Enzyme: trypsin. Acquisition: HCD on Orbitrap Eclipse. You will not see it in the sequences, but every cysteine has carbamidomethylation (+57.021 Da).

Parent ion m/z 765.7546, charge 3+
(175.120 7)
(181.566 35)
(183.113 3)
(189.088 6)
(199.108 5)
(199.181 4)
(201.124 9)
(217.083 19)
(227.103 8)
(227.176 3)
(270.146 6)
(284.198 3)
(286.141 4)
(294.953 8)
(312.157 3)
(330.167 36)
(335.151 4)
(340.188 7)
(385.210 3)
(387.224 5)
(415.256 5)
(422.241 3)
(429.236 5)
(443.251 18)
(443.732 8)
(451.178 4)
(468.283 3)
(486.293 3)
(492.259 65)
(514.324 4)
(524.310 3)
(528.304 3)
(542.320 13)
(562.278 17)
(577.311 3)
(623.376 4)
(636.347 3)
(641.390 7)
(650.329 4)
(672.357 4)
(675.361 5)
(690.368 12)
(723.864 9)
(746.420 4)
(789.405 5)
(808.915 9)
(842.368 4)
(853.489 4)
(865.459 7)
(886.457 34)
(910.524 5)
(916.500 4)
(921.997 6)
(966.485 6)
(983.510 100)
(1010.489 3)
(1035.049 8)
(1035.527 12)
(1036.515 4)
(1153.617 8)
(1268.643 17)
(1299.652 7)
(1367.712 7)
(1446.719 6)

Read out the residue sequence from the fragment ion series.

The precursor is at m/z 765.7546, its charge is 3+, and its neutral mass is 2294.242 Da.

y ions read from the C-terminal end; the starting point is water plus a proton (19.018):
y1 175.120: +156.102 = R
y2 335.151: +160.031 = C(+57.02)
y? 562.278: +227.127 = tentatively A + R, or L/I + N, or Q + V, order unknown
y? 675.361: +113.083 = L/I
y? 789.405: +114.044 = N
y? 886.457: +97.052 = P
y? 983.510: +97.053 = P
y? 1153.617: +170.107 = tentatively A + V, or G + L/I, order unknown
y? 1268.643: +115.026 = D
y? 1367.712: +99.069 = V
Interval from the last y ion to the full peptide (MH+): 927.54 = unidentified residues

b series read N-terminus first; origin at a proton (1.007):
b2 217.083: +216.076 = tentatively D + T, or E + S, order unknown
b3 330.167: +113.084 = L/I
b4 443.251: +113.084 = L/I
b5 542.320: +99.069 = V
b6 641.390: +99.070 = V

Joining the ladders at b 641.390 and y 1367.712: 287.15 = tentatively M + R, order unknown

Putting the steps together: [216.076]LLVV[287.15]VD[170.107]PPNL[227.127]CR. This is not a full sequence. Leu and Ile weigh the same, so both are written L.

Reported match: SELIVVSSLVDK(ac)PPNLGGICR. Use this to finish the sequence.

SE accounts for the 216.076 gap (calc. 216.075).
SSL accounts for the 287.15 gap (calc. 287.148).
K(ac) accounts for the 170.107 gap (calc. 170.106).
GGI accounts for the 227.127 gap (calc. 227.127).
Calculated mass 2294.230 Da; observed 2294.242 Da.

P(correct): 99%
Peak identities:
- y1, 175.120
- int SL-H2O, 183.113
- a2, 189.088
- int LI-CO, 199.181
- int SL, 201.124
- b2, 217.083
- int LI, 227.176
- int DK(ac), 286.141
- b3-H2O, 312.157
- b3, 330.167
- y2, 335.151
- int VDK(ac), 385.210
- int VSSL, 387.224
- a4, 415.256
- int PPNL, 422.241
- b4, 443.251
- y8++, 443.732
- y9++, 492.259
- a5, 514.324
- b5-H2O, 524.310
- b5, 542.320
- y5, 562.278
- y10++, 577.311
- b6-H2O, 623.376
- b6, 641.390
- y6, 675.361
- y7, 789.405
- y8, 886.457
- b9-H2O, 910.524
- y9-NH3, 966.485
- y9, 983.510
- y10, 1153.617
- y11, 1268.643
- y12, 1367.712